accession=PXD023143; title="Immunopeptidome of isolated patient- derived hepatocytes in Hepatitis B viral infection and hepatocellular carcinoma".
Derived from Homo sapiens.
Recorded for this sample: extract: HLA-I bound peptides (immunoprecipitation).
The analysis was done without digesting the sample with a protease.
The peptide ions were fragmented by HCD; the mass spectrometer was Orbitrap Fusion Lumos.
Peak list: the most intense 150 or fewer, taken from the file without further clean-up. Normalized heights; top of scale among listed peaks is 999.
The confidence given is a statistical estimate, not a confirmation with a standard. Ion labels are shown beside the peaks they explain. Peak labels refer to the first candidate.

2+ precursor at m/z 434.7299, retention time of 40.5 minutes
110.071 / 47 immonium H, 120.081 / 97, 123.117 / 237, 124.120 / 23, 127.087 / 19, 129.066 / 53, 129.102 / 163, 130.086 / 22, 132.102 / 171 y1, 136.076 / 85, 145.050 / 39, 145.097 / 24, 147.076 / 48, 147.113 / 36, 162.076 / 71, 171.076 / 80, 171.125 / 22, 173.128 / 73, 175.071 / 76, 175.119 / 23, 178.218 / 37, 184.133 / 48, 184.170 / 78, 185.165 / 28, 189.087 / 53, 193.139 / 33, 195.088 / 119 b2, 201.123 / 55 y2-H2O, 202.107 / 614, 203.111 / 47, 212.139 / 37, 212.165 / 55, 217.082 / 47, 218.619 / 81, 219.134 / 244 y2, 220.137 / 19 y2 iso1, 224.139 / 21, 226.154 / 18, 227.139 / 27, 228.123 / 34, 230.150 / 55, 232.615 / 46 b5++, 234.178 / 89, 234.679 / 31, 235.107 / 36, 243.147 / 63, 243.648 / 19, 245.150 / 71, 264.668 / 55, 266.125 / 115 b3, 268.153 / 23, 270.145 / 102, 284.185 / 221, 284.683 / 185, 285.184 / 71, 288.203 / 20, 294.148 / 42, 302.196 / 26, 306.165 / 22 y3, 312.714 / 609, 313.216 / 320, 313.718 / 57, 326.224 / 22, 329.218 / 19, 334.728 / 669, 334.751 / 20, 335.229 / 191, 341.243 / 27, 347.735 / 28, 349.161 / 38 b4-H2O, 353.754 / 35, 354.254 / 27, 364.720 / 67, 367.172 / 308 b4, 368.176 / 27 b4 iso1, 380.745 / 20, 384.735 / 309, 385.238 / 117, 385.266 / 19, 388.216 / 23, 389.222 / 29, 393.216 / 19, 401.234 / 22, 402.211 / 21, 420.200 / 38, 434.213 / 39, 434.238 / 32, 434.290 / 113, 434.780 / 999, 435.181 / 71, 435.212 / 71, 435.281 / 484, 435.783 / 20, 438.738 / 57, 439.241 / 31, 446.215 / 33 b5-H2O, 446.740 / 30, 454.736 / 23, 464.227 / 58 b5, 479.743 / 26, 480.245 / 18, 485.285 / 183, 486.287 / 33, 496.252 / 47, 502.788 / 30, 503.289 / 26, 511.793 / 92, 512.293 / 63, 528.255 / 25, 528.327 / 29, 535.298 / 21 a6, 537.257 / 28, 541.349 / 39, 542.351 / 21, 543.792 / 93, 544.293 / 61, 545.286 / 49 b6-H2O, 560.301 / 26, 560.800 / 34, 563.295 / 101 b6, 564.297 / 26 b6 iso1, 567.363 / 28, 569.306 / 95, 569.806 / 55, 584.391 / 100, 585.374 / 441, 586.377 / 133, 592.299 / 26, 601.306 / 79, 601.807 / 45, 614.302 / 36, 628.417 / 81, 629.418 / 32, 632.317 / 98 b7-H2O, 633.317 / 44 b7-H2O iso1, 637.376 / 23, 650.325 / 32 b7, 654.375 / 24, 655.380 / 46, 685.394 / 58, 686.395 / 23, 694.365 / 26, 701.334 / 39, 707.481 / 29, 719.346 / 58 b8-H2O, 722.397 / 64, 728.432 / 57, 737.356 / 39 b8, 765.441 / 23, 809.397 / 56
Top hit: GHATPVSSL (prob. 99%)
Molecular formula: C37H61N11O13 | Theoretical neutral mass: 867.4450 Da | Mass error: +0.2 ppm | Intensity explained: 14% | Cleavages seen: 7 of 8 | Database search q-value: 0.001 | Protein: WD repeat-containing protein 43 (WDR43, Q15061) | Location: 206-214 | Residues the ladder does not order: G1-H2